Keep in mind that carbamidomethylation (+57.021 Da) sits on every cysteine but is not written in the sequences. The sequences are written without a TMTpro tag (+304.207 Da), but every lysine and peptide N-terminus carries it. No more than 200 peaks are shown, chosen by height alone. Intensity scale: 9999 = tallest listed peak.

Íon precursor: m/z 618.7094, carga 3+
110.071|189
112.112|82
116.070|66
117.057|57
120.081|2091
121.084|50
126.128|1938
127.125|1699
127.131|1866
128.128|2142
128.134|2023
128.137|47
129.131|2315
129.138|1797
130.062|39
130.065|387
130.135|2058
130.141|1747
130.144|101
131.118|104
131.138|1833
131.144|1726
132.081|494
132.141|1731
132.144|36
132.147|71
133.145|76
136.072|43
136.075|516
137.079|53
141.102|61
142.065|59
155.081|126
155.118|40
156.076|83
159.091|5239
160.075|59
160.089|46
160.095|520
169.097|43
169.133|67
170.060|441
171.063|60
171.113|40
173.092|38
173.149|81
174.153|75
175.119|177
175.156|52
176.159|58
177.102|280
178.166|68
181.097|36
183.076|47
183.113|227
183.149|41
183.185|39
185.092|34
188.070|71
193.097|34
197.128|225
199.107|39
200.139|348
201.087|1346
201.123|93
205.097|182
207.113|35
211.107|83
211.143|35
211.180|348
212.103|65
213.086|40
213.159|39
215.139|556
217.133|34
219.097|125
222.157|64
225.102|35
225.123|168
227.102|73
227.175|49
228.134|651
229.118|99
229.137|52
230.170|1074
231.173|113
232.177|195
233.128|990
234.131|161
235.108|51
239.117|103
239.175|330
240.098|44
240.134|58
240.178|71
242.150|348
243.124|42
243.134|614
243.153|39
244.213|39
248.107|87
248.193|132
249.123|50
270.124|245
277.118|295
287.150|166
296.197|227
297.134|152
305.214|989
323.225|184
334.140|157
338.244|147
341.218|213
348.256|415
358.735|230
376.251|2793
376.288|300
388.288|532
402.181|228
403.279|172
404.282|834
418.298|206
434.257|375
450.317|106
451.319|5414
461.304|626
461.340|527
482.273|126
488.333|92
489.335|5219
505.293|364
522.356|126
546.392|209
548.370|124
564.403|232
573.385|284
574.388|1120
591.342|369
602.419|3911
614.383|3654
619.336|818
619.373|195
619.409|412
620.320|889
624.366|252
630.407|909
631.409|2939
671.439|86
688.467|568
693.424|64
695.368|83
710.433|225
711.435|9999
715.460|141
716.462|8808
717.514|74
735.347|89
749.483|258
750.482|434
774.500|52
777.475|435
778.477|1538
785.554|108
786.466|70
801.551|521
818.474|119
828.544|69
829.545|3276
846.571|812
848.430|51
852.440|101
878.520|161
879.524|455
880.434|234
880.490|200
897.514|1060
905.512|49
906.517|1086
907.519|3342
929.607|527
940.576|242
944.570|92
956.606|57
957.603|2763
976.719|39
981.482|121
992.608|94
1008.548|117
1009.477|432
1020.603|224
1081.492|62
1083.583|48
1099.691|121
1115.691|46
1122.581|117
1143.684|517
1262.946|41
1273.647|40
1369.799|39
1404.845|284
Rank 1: AILNLQWPYK (0.99)
Mods: only the fixed ones
Molecular formula: C77[13C]14H142N16[15N]4O20
Error: +0.2 ppm
Matched intensity: 67%
Backbone bonds with an ion: 9 of 9
Protein's organism: Mus musculus
Observed mass: 1853.106 Da
Fragment assignments: 711.435 is y_3, 716.462 is b_4, 451.319 is y_1, 159.091 is Imm-W, 489.335 is b_2, 602.419 is b_3, 614.383 is y_2, 829.545 is b_5, 376.251 is b_1, 957.603 is b_6, 129.131 is reporter, 128.128 is reporter, 130.135 is reporter, 128.134 is reporter, 126.128 is reporter, 127.131 is reporter, 131.138 is reporter, 129.138 is reporter, 130.141 is reporter, 132.141 is reporter, 131.144 is reporter, 127.125 is reporter, 897.514 is y_4, 305.214 is tag ion, 228.134 is int LN, 688.467 is a_4, 929.607 is a_6, 461.340 is a_2, 801.551 is a_5, 160.095 is Imm-W iso1, 1143.684 is b_7, 136.075 is Imm-Y, 348.256 is a_1, 200.139 is int LN-28, 242.150 is int LQ, 940.576 is b_6-17, 341.218 is int ILN, 880.490 is y_4-17, 1008.548 is y_5-17, 130.144 is reporter, 133.145 is reporter, 132.147 is reporter, 693.424 is y_3-18, 137.079 is Imm-Y iso1, 229.137 is int LN iso1, 227.175 is int IL, 128.137 is reporter, 1115.691 is a_7, 243.153 is int LQ iso1, 132.144 is reporter

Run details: Sample source (organism): Mus musculus. Recorded for this sample: material: chondrocytes; extract: total protein (unenriched); fraction: 03. Proteins were proteolysed with trypsin. The instrument in this experiment was Orbitrap Fusion Lumos.